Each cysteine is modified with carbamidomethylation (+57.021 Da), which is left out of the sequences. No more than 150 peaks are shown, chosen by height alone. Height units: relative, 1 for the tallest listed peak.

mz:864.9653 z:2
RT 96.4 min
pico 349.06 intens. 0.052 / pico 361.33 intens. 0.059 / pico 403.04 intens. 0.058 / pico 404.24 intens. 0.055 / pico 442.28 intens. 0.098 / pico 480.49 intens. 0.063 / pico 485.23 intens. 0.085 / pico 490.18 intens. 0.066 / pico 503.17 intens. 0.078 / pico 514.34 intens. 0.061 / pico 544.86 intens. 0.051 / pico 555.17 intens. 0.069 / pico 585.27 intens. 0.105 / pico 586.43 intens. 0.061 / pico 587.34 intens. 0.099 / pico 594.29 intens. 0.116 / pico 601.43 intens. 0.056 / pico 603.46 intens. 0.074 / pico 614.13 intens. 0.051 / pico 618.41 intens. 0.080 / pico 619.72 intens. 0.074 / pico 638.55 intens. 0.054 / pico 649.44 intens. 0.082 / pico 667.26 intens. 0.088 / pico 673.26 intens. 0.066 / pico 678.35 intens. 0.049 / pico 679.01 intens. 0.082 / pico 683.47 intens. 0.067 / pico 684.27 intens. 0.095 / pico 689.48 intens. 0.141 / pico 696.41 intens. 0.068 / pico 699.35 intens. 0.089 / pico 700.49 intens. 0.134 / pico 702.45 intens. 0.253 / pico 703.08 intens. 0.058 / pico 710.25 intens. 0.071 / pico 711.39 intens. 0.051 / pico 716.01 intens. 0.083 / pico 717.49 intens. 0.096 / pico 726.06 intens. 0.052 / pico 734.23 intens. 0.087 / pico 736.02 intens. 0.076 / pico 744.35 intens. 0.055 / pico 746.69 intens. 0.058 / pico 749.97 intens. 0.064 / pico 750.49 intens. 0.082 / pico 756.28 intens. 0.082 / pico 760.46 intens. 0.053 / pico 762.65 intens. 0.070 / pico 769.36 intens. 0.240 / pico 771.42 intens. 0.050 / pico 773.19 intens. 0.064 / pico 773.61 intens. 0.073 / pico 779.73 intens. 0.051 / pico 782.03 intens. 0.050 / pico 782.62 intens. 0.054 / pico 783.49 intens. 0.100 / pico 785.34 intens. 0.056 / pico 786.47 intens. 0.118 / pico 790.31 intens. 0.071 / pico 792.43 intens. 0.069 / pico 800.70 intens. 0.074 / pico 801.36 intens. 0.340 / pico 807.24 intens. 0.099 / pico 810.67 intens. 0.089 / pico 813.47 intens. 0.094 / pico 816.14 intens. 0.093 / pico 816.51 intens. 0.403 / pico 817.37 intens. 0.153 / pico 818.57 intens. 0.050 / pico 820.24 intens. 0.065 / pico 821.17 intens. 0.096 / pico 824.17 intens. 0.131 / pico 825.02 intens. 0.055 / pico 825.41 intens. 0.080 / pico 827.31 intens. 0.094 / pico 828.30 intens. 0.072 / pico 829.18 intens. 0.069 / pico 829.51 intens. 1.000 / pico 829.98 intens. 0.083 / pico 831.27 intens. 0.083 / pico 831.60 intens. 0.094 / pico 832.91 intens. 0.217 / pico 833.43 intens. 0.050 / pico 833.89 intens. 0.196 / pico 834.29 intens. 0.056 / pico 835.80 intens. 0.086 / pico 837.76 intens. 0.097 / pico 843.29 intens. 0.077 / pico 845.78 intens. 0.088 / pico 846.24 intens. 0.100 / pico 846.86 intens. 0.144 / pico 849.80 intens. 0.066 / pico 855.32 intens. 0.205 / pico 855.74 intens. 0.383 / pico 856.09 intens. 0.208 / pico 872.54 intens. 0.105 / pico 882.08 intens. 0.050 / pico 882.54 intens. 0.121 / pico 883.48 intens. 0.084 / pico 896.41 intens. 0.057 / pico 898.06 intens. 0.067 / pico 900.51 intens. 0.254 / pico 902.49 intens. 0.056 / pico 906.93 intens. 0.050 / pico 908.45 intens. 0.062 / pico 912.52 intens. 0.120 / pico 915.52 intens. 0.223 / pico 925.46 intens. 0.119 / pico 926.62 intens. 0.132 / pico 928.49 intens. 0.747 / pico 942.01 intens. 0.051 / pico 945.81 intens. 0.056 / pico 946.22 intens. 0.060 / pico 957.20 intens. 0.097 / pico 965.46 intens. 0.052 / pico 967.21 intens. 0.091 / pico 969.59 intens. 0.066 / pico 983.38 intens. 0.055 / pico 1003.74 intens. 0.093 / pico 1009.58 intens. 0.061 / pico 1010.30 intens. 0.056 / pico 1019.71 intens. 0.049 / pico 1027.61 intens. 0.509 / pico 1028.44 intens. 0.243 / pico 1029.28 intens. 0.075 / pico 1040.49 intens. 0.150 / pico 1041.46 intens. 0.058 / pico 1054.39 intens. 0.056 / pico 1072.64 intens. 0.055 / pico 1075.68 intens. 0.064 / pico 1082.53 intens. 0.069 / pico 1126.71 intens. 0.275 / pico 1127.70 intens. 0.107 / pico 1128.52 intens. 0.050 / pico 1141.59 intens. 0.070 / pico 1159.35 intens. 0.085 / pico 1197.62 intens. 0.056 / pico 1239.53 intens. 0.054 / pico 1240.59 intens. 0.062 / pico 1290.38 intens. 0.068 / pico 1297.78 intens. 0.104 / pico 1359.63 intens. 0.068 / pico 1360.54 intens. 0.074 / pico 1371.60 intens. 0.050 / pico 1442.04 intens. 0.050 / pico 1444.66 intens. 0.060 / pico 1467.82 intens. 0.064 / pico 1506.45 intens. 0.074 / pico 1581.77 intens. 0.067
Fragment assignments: 404.24 is y4, 829.51 is y8, 928.49 is y9, 1027.61 is y10, 1126.71 is y11, 490.18 is b5, 702.45 is b7, 801.36 is b8, 900.51 is b9, 1197.62 is b12, 1009.58 is y10-H2O, 585.27 is b6-H2O, 684.27 is b7-H2O, 783.49 is b8-H2O, 882.54 is b9-H2O, 872.54 is a9, 969.59 is a10, 1297.78 is a13, 855.74 is parent-H2O++, 883.48 is b9-H2O M+1, 1028.44 is y10 M+1, 1127.70 is y11 M+1
Suggested sequence: VGMDSLVVVPISQASAR, 0.90
Molecular formula: C74H129N21O24S; Monoisotopic mass: 1727.9240 Da; Error: -4.6 ppm; Backbone bonds with an ion: 7 of 16; Organism: Prymnesium parvum; Neutral mass: 1727.916 Da; Residues whose order the peaks leave open: V1-S5, P10-S12, A14-R17

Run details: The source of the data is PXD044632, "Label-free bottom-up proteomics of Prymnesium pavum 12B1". The sample is from Prymnesium parvum. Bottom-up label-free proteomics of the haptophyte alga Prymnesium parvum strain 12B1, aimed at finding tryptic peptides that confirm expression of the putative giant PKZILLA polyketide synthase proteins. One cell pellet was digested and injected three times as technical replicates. The proteins were cleaved with trypsin. Data were collected with CID fragmentation on Orbitrap Fusion. The fragment scans are low resolution (about ±0.5 m/z).